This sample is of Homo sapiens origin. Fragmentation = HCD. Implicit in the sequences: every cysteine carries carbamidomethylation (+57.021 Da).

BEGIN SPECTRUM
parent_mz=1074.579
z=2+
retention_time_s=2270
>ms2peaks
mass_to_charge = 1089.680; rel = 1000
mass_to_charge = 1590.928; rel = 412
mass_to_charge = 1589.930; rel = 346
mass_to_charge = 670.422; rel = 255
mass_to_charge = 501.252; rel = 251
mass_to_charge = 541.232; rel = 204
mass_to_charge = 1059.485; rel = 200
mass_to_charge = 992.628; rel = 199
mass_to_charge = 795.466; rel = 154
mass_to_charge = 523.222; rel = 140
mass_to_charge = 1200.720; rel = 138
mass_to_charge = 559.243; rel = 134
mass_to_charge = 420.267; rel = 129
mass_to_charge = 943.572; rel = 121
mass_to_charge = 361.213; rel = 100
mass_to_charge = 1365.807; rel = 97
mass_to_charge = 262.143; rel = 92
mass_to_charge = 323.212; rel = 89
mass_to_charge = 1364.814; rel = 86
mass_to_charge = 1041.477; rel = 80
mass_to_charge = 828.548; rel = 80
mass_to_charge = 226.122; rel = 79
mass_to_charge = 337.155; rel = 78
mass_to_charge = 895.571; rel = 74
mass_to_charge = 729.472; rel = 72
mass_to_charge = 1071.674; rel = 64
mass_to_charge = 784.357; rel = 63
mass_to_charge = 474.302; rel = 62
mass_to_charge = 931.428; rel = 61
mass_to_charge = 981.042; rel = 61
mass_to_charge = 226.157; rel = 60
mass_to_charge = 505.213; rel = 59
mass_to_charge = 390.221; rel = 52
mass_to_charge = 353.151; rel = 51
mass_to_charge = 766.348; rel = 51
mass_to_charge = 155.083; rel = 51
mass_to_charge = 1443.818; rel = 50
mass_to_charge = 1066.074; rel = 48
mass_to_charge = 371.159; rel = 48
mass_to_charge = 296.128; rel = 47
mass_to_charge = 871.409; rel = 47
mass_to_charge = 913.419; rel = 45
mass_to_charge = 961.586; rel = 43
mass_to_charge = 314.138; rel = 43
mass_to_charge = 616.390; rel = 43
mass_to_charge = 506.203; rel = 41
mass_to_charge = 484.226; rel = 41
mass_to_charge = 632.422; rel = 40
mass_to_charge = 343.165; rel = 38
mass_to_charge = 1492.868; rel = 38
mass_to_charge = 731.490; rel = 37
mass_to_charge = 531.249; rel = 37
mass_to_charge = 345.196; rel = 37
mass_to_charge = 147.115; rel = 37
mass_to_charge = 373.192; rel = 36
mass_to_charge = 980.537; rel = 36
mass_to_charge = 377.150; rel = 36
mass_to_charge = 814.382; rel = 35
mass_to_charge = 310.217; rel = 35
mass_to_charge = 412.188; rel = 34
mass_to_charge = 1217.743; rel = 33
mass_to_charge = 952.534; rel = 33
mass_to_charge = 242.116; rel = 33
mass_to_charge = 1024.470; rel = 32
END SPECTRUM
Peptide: STGPSEPGAFQPPPKPVIVDK (confidence 0.99)
Mods: none; Chemical formula: C98H154N24O30; Monoisotopic mass: 2147.1263 Da; Source protein: Large ribosomal subunit protein bL19m (MRPL19, P49406); Protein positions: 45-65; Species: Homo sapiens; Residues whose order the peaks leave open: S1-T2, G3-P4, S5-E6, G8-A9, P14-K15, P16-V17
Marked peaks: 147.115 y1, 155.083 int. GP, 226.122 int. QP, 226.157 int. PK, 242.116 int. GPS, 262.143 y2, 296.128 int. PSE-H2O, 310.217 int. PVI, 314.138 int. PSE, 323.212 int. PPK, 343.165 b4, 361.213 y3, 371.159 int. GPSE, 373.192 int. FQP, 412.188 b5-H2O, 420.267 int. PPPK, 474.302 y4, 501.252 int. PGAFQ, 531.249 a6, 541.232 b6-H2O, 559.243 b6, 616.390 int. PPPKPV, 632.422 int. PPKPVI, 670.422 y6, 766.348 b9-H2O, 784.357 b9, 795.466 y15^2, 895.571 y8, 913.419 b10-H2O, 931.428 b10, 980.537 y19^2, 981.042 y19^2+i, 992.628 y9, 1041.477 b11-H2O, 1059.485 b11, 1066.074 prec-NH3^2, 1071.674 y10-H2O, 1089.680 y10, 1200.720 y11-NH3, 1217.743 y11, 1364.814 y12, 1365.807 y12+i, 1492.868 y14, 1589.930 y15, 1590.928 y15+i